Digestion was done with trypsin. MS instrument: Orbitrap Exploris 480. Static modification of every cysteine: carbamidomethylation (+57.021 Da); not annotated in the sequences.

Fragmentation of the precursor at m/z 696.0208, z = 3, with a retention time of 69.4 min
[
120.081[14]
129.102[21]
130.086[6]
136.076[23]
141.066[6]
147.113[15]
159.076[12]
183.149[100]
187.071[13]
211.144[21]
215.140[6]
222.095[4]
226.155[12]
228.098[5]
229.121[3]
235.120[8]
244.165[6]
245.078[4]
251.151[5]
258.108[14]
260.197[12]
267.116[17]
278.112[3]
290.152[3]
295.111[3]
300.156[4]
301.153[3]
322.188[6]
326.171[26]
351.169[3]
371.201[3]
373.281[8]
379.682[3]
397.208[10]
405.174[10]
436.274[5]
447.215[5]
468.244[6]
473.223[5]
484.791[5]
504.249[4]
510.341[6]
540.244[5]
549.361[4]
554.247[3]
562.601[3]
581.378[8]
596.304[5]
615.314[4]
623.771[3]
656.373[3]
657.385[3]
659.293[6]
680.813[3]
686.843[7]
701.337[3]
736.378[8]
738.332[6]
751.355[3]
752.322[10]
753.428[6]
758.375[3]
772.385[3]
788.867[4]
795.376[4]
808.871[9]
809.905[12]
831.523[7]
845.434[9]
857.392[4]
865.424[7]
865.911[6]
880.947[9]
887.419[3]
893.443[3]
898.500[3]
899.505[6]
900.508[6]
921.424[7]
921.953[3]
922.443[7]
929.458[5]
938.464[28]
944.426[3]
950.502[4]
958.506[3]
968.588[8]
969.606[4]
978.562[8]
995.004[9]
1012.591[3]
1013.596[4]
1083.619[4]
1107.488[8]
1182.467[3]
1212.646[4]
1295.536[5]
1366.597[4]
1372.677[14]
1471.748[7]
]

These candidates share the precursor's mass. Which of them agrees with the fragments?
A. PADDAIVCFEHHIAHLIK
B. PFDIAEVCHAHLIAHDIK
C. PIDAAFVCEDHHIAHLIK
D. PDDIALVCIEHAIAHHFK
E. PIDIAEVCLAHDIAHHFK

Pick C, PIDAAFVCEDHHIAHLIK.

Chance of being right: 0.99
Fragment annotation:
120.081: Imm-F
129.102: y1-18
130.086: y1-17
147.113: y1
159.076: internal DA-28
183.149: a2
187.071: internal DA
211.144: b2
245.078: internal ED
251.151: internal HI
258.108: internal DAA
260.197: y2
290.152: internal AAF
300.156: internal IDA
322.188: internal HIA
326.171: b3
373.281: y3
397.208: b4
405.174: internal DAAF
468.244: b5
484.791: y8(2+)
510.341: y4
581.378: y5
615.314: b6
686.843: y11(2+)
736.378: y12(2+)
788.867: b14(2+)
809.905: y13(2+)
831.523: y7
845.434: y14(2+)
857.392: b15(2+)
880.947: y15(2+)
929.458: y16-18(2+)
938.464: y16(2+)
968.588: y8
995.004: y17(2+)
1212.646: y10
1372.677: y11
1471.748: y12